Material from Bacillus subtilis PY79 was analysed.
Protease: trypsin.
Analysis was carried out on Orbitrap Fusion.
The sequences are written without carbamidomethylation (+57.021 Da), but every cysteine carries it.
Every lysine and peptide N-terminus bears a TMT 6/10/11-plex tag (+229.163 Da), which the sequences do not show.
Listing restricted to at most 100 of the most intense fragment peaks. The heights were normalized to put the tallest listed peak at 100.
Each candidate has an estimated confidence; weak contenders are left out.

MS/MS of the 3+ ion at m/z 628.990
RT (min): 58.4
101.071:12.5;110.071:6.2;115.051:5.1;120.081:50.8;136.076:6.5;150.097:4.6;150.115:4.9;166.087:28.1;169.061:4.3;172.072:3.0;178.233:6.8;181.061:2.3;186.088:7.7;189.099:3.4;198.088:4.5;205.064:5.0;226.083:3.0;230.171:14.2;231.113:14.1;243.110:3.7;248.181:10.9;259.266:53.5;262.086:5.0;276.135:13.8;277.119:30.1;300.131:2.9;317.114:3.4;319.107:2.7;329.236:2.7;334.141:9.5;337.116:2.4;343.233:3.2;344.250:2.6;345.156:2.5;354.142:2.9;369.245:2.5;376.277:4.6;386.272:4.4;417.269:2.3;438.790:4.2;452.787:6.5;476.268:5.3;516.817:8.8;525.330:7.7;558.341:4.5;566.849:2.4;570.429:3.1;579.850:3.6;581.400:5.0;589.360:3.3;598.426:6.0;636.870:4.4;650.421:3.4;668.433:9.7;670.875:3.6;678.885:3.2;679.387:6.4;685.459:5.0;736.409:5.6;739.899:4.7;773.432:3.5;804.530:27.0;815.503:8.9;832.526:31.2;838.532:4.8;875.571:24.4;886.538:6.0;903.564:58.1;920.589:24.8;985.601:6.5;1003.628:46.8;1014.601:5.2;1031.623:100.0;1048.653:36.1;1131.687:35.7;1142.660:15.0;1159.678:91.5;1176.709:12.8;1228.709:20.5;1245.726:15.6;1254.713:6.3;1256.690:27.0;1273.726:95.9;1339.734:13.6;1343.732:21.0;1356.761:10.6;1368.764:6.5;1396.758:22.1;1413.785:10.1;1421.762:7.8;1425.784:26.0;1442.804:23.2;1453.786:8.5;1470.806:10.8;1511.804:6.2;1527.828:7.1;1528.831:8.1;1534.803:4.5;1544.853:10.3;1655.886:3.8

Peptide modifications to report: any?
Yes. Modification entry: oxidation on M10.

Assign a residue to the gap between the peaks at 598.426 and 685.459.
The step is 87.033; serine (S) has residue mass 87.032 and matches it.

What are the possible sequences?
1. RLVSFAQQNM[+15.9949]GGGQF, 99%

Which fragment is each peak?
ion	m/z
b7	1031.623
b9	1273.726
b8	1159.678
b6	903.564
immonium F	120.081
a7	1003.628
a8	1131.687
b5	832.526
y2-NH3	277.119
y1	166.087
a5	804.530
b9-NH3	1256.690
a6	875.571
a9	1245.726
b8-NH3	1142.660
tag ion	230.171
y2-H2O	276.135
immonium Q	101.071
b12-CH4SO	1470.806
b10-CH4SO	1356.761
b11-CH4SO	1413.785
b4-NH3	668.433
y3-NH3	334.141
b5-NH3	815.503
b13-CH4SO M+1	1528.831
int. GQ	186.088
b13-CH4SO	1527.828
b3	598.426
b6-NH3	886.538
b7-NH3	1014.601
int. GG	115.051
int. M[+15.9949]G	205.064
int. NM[+15.9949]	262.086
b4	685.459
b3-NH3	581.400
b12	1534.803
b1	386.272
b14-CH4SO	1655.886
int. QN	243.110
b4++	343.233
a3	570.429
int. GGG	172.072
int. GGGQ	300.131
int. NM[+15.9949]G	319.107